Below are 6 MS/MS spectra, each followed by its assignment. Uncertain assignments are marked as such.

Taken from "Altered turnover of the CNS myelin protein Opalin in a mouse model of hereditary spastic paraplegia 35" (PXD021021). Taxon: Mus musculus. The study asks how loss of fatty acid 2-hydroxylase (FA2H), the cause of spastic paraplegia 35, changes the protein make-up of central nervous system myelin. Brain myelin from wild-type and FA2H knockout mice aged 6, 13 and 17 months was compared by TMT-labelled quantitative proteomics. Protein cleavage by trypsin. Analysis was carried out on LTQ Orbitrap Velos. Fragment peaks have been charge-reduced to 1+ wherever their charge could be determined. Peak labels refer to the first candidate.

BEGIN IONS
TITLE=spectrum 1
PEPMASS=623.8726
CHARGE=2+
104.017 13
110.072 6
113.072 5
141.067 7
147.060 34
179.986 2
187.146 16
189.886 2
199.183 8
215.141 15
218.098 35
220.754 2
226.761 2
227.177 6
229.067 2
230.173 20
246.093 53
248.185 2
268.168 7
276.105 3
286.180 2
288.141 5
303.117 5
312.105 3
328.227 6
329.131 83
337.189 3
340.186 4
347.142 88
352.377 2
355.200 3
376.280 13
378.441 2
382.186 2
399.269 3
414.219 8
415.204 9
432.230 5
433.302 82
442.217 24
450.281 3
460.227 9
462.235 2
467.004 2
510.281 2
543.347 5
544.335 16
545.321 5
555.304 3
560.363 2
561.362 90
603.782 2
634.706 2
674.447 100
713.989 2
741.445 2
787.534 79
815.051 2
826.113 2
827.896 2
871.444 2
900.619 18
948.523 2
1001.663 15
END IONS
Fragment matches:
376.280,y_1
433.302,y_2
561.362,y_3
674.447,y_4
787.534,y_5
900.619,y_6
1001.663,y_7
246.093,b_2
347.142,b_3
460.227,b_4
543.347,y_3-H2O
544.335,y_3-NH3
329.131,b_3-H2O
442.217,b_4-H2O
555.304,b_5-H2O
147.060,a_1
218.098,a_2
432.230,a_4
187.146,int TI-CO
199.183,int IL-CO
215.141,int TI
227.177,int IL
268.168,int ATI-H2O
286.180,int ATI
328.227,int TIL
230.173,intact tag
Sequences that fit:
1) C(+71.04)ATILLQGK(+229.16) (99%)
Mods: propionamide on C1 and a TMT 6/10/11-plex tag on K9
Theoretical neutral mass: 1245.7318 Da
From protein: Sodium/potassium-transporting ATPase subunit alpha-3 (Atp1a3, Q6PIC6)

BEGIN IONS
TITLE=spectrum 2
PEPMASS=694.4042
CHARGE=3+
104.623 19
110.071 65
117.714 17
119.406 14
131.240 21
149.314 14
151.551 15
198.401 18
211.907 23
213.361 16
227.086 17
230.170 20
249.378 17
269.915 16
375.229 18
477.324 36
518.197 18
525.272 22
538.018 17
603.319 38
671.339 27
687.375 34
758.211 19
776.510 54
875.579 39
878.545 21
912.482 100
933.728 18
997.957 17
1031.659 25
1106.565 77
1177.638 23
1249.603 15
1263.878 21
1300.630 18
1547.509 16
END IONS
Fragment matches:
477.324,y_2
776.510,y_5
875.579,y_6
1031.659,y_8
671.339,b_3
912.482,b_5
525.272,b_6(2+)
1106.565,b_7
603.319,b_8(2+)
687.375,b_10-H2O(2+)
110.071,imm. H
230.170,intact tag
Sequences that fit:
1) (+229.16)-MYFIQHGVVSVLTK(+229.16) as its M+1 isotope (98%)
Mods: a TMT 6/10/11-plex tag on the N-terminus and a TMT 6/10/11-plex tag on K14
Theoretical neutral mass: 2079.1956 Da

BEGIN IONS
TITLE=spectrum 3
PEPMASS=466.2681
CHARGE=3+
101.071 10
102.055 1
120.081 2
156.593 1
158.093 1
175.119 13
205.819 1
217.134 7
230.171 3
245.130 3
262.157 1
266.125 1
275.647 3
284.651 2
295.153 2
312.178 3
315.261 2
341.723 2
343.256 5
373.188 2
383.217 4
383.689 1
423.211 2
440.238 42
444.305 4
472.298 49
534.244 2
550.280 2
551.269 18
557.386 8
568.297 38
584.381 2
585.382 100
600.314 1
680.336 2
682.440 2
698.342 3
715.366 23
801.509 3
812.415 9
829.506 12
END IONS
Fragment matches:
175.119,y_1
312.178,y_2
156.593,y_2(2+)
383.217,y_3
440.238,y_4
568.297,y_5
284.651,y_5(2+)
715.366,y_6
812.415,y_7
343.256,b_1
472.298,b_2
585.382,b_3
682.440,b_4
829.506,b_5
158.093,y_1-NH3
295.153,y_2-NH3
423.211,y_4-NH3
551.269,y_5-NH3
698.342,y_6-NH3
315.261,a_1
444.305,a_2
557.386,a_3
801.509,a_5
217.134,int PF-CO
245.130,int PF
266.125,int GAH
373.188,int PFQ
101.071,imm. Q
102.055,imm. E
120.081,imm. F
230.171,intact tag
Sequences that fit:
1) (+229.16)-LELPFQGAHR (99%)
Mods: a TMT 6/10/11-plex tag on the N-terminus
Theoretical neutral mass: 1395.7826 Da
From protein: Myelin-associated glycoprotein (Mag, P20917)

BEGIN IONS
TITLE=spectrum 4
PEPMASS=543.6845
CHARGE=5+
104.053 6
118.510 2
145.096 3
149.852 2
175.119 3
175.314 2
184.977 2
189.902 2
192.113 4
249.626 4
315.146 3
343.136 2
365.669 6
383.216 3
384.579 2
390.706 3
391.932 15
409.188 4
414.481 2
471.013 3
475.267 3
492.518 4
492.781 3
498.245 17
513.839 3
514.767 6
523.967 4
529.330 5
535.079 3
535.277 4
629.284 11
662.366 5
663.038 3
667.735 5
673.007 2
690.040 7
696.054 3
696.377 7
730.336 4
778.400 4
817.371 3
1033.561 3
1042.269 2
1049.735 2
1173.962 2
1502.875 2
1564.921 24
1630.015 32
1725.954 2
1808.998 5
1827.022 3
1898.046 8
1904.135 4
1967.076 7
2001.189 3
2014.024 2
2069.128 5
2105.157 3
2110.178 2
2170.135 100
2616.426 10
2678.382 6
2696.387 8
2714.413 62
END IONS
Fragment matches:
175.119,y_1
383.216,y_3
192.113,y_3(2+)
498.245,y_4
249.626,y_4(2+)
629.284,y_5
315.146,y_5(2+)
730.336,y_6
365.669,y_6(2+)
817.371,y_7
409.188,y_7(2+)
673.007,y_15(3+)
1725.954,b_10
1827.022,b_11
1898.046,b_12
662.366,b_13(3+)
696.054,b_14(3+)
1808.998,b_11-H2O
1967.076,b_13-H2O
2069.128,b_14-NH3
2714.413,parent
104.053,imm. M
Sequences that fit:
1) (+229.16)-RPSQRS(+79.97)K(+229.16)YLATASTMDHAR (30%)
2) (+229.16)-RPS(+79.97)QRSK(+229.16)YLATASTMDHAR (20%)
3) (+229.16)-RPSQRSK(+229.16)Y(+79.97)LATASTMDHAR (15%)
4) (+229.16)-RPSQRSK(+229.16)YLAT(+79.97)ASTMDHAR (15%)
The site of the modification is ambiguous.

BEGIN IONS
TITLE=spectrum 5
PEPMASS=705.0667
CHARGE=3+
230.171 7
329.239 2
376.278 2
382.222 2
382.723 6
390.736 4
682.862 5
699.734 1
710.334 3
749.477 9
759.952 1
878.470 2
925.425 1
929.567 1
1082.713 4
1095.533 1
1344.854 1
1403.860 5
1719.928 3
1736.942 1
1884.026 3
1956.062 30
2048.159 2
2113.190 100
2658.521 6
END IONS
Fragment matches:
376.278,y_1
749.477,y_4
1403.860,y_11
759.952,y_12(2+)
1736.942,y_13
710.334,b_3
925.425,b_6
1095.533,b_8
682.862,b_10(2+)
1719.928,b_13-H2O
2113.190,parent
230.171,intact tag
Sequences that fit:
1) (+229.16)-FW(+31.99)DASGVALRPLYK(+229.16) (90%)
Mods: a TMT 6/10/11-plex tag on the N-terminus, dioxidation on W2 and a TMT 6/10/11-plex tag on K14
Theoretical neutral mass: 2112.1774 Da
From protein: Lethal(2) giant larvae protein homolog 1 (Llgl1, Q80Y17)

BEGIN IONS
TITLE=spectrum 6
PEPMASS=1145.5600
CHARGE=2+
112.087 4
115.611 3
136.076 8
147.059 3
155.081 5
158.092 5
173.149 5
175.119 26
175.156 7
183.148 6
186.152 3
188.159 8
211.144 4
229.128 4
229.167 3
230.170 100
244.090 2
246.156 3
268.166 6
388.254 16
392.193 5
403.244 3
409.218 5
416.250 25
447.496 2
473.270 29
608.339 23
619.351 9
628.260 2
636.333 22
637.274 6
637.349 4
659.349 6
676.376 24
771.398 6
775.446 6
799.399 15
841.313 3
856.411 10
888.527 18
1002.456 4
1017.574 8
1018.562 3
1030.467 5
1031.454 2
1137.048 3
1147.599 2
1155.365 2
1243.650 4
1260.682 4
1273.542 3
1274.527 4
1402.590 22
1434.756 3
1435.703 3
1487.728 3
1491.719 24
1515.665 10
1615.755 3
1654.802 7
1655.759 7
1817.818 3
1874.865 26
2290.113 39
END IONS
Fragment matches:
175.119,y_1
246.156,y_2
409.218,y_3
619.351,y_5
676.376,y_6
775.446,y_7
888.527,y_8
1017.574,y_9
1491.719,y_13
1654.802,y_14
1817.818,y_15
1874.865,y_16
416.250,b_1
473.270,b_2
636.333,b_3
799.399,b_4
856.411,b_5
1030.467,b_6
1273.542,b_8
1402.590,b_9
1515.665,b_10
158.092,y_1-NH3
229.128,y_2-NH3
392.193,y_3-NH3
659.349,y_6-NH3
1243.650,y_11-NH3
388.254,a_1
608.339,a_3
771.398,a_4
1137.048,parent-NH3(2+)
2290.113,parent
155.081,int GP
183.148,int PL-CO
211.144,int PL
244.090,int NE
268.166,int GPL
112.087,imm. R-NH3
136.076,imm. Y
230.170,intact tag
Sequences that fit:
1) (+229.16)-WGYYGC(+71.04)NEELVGPLYAR (99%)
Mods: a TMT 6/10/11-plex tag on the N-terminus and propionamide on C6
Theoretical neutral mass: 2289.1091 Da
From protein: Contactin-associated protein 1 (Cntnap1, O54991)